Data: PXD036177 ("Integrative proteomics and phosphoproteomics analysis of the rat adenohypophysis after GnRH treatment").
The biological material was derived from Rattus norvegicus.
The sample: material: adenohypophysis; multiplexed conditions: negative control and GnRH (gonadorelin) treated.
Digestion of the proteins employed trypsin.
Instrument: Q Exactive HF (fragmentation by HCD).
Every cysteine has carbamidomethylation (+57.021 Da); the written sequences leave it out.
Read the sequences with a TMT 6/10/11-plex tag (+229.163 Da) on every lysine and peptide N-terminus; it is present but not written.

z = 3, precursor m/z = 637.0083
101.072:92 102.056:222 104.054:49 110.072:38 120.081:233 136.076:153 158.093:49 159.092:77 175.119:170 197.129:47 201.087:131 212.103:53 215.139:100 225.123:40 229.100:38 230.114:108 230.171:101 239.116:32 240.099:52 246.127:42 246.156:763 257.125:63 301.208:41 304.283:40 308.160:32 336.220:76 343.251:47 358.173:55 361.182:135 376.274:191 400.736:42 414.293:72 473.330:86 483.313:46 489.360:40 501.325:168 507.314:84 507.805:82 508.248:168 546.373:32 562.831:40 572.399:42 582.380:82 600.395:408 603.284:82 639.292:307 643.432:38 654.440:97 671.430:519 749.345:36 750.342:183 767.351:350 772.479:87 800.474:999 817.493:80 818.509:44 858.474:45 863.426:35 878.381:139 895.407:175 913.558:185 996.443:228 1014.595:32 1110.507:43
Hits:
#1 ALSVAELTQQMFDAR	0.99
Mods: only the fixed ones; Molecular formula: C80[13C]4H138N21[15N]O26S; Precursor mass error: +2.8 ppm; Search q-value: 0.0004; Measured neutral mass: 1908.003 Da; Order taken from the database: none
Assigned peaks:
101.072 92 Q immonium
102.056 222 E immonium
104.054 49 M immonium
110.072 38 ?
120.081 233 F immonium
136.076 153 ?
158.093 49 y(1)-NH3
159.092 77 ?
175.119 170 y(1)
197.129 47 internal LT-H2O
201.087 131 internal AE
212.103 53 internal TQ-H2O
215.139 100 internal LT
225.123 40 ?
229.100 38 ?
230.114 108 internal TQ
230.171 101 whole tag
239.116 32 ?
240.099 52 ?
246.127 42 ?
246.156 763 y(2)
257.125 63 internal QQ
301.208 41 b(1)
304.283 40 ?
308.160 32 ?
336.220 76 ?
343.251 47 ?
358.173 55 internal TQQ
361.182 135 y(3)
376.274 191 ?
400.736 42 ?
414.293 72 b(2)
473.330 86 a(3)
483.313 46 b(3)-H2O
489.360 40 ?
501.325 168 b(3)
507.314 84 ?
507.805 82 ?
508.248 168 y(4)
546.373 32 ?
562.831 40 ?
572.399 42 a(4)
582.380 82 b(4)-H2O
600.395 408 b(4)
603.284 82 ?
639.292 307 y(5)
643.432 38 a(5)
654.440 97 ?
671.430 519 b(5)
749.345 36 y(6)-H2O
750.342 183 ?
767.351 350 y(6)
772.479 87 a(6)
800.474 999 b(6)
817.493 80 ?
818.509 44 ?
858.474 45 ?
863.426 35 ?
878.381 139 y(7)-NH3
895.407 175 y(7)
913.558 185 b(7)
996.443 228 ?
1014.595 32 b(8)
1110.507 43 ?